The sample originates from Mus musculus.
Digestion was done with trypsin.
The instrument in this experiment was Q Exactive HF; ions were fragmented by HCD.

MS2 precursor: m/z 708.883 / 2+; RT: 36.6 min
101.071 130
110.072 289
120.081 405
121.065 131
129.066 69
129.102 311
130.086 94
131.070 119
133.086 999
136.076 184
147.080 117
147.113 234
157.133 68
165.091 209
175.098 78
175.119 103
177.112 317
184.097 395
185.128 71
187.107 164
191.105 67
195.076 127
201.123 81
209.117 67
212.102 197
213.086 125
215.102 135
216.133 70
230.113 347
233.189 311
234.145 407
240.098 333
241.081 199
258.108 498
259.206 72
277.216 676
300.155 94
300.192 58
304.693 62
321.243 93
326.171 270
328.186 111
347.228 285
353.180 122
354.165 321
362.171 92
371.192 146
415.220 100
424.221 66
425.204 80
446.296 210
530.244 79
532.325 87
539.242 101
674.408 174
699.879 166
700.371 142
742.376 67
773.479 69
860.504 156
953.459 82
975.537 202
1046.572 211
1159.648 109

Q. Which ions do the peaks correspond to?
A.
258.108,b2
234.145,y2
230.113,a2
240.098,b2-18
354.165,b3-17
129.102,y1-18
347.228,y3
147.113,y1
1046.572,y9
446.296,y4
975.537,y8
241.081,b2-17
674.408,y5
699.879,p-18^2
187.107,int. SV
860.504,y7
371.192,b3
700.371,p-17^2
101.071,a1
353.180,b3-18
328.186,int. VK[+100.0160]
1159.648,y10
539.242,b5-18
415.220,int. SVK[+100.0160]
130.086,y1-17
300.155,int. IAD
953.459,b8-18
201.123,int. LS
425.204,b4-17
530.244,int. DSVK[+100.0160]
185.128,int. IA
216.133,y2-18
773.479,y6
157.133,int. IA-28
424.221,b4-18
300.192,int. VLS

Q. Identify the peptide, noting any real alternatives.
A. QEIADSVK[+100.0160]VLSK
Probability: 0.90
Other possibilities: nothing close

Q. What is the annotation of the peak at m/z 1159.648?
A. The identity of the m/z 1159.648 peak is y10: the last 10 residues (IADSVKVLSK), charge 1+.

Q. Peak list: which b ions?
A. b2 and b3.

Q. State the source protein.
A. Pyruvate dehydrogenase protein X component, mitochondrial (Pdhx, Q8BKZ9), residues 387 to 398.

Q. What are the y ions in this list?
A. y1, y2, y3, y4, y5, y6, y7, y8, y9 and y10.